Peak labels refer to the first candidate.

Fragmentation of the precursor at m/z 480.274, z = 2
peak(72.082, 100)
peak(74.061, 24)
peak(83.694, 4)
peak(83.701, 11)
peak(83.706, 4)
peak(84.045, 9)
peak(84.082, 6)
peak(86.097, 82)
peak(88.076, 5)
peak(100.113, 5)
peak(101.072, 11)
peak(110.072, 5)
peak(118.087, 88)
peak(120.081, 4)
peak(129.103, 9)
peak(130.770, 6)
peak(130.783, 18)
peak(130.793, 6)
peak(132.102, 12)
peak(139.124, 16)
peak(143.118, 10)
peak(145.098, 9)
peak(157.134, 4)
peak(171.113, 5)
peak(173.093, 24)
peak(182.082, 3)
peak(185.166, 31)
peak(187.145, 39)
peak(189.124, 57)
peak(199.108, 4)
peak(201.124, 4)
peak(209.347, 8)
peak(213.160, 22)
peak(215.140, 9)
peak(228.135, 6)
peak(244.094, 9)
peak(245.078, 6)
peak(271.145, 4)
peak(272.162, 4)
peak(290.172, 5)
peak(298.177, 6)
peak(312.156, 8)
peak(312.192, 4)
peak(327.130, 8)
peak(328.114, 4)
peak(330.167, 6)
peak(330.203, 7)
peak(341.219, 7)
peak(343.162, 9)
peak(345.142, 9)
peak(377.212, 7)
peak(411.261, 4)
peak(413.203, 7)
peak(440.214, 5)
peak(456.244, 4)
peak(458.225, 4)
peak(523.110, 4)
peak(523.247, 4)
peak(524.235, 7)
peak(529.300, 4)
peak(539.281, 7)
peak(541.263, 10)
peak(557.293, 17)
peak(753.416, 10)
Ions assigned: 118.09 -> y1, 189.12 -> y2, 290.17 -> y3, 213.16 -> b2, 341.22 -> b3, 456.24 -> b4, 557.29 -> b5, 171.11 -> y2-18, 272.16 -> y3-18, 539.28 -> b5-18, 753.42 -> b7-18, 185.17 -> a2, 529.30 -> a5, 145.10 -> internal-TA-28, 173.09 -> internal-TA, 187.15 -> internal-TL-28, 215.14 -> internal-TL, 228.14 -> internal-VQ, 244.09 -> internal-QD, 312.16 -> internal-DTL-18, 327.13 -> internal-QDT-18, 330.17 -> internal-DTL, 343.16 -> internal-VQD, 345.14 -> internal-QDT, 458.23 -> internal-QDTL, 72.08 -> imm. V, 74.06 -> imm. T, 84.05 -> imm. Q-17, 86.10 -> imm. L/I, 101.07 -> imm. Q
Proposed peptide: IVQDTLTAV 0.98
Modified residues: none
Chemical formula: C42H74N10O15
Calculated monoisotopic mass: 958.5335 Da
Share of listed intensity explained: 74%
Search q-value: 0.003
Protein's organism: Homo sapiens

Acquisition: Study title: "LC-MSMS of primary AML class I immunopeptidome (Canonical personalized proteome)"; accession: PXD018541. Biological source: Homo sapiens. The study sought tumor-specific antigens for an anti-leukemia vaccine by deep profiling of MHC class I-presented peptides from primary acute myeloid leukemia samples of 19 patients. Immunopeptidomes were searched against personalized canonical proteomes derived from each patient's RNA sequencing. One patient sample was expanded as a xenograft tumor in immunodeficient mice. Conditions of this sample: material: leukemic blasts; clinical group: acute myeloid leukemia; extract: MHC class I peptides. Protease digestion: not performed. The instrument was Q Exactive HF.